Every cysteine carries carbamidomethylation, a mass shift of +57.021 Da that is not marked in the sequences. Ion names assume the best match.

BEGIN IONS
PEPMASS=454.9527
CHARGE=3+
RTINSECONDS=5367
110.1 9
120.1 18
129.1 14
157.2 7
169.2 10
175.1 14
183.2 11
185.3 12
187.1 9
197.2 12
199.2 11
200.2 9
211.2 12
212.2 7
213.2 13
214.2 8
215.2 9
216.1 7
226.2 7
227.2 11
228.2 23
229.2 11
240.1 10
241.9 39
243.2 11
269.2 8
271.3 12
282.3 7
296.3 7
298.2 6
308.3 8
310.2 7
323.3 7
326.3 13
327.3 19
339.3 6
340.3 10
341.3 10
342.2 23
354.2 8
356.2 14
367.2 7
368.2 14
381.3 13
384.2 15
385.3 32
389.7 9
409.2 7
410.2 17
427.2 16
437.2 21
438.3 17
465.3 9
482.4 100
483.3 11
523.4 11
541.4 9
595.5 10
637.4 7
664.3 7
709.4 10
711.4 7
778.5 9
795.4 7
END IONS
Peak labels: y1+ = 175.1; y3+ = 385.3; y4+ = 482.4; y4++ = 241.9; y5+ = 595.5; y5++ = 298.2; y6+ = 709.4; b2+ = 228.2; b3+ = 327.3; b5+ = 541.4; y1-H2O+ = 157.2; y3-NH3+ = 368.2; y4-NH3+ = 465.3; b2-NH3+ = 211.2; b3-NH3+ = 310.2; b5-H2O+ = 523.4; b6-NH3+ = 637.4; y2-NH3+ or b5++ = 271.3; y4+ 13C = 483.3
Peptide: LNVLTLNLPPLR (confidence 65%); LNVLTLNIPPLR (confidence 30%)
Neutral mass: 1361.836 Da

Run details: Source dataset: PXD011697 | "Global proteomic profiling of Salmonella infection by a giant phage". The peptides result from digestion with trypsin. The data come from Orbitrap Fusion Lumos. The fragment scans are low resolution (about ±0.5 m/z).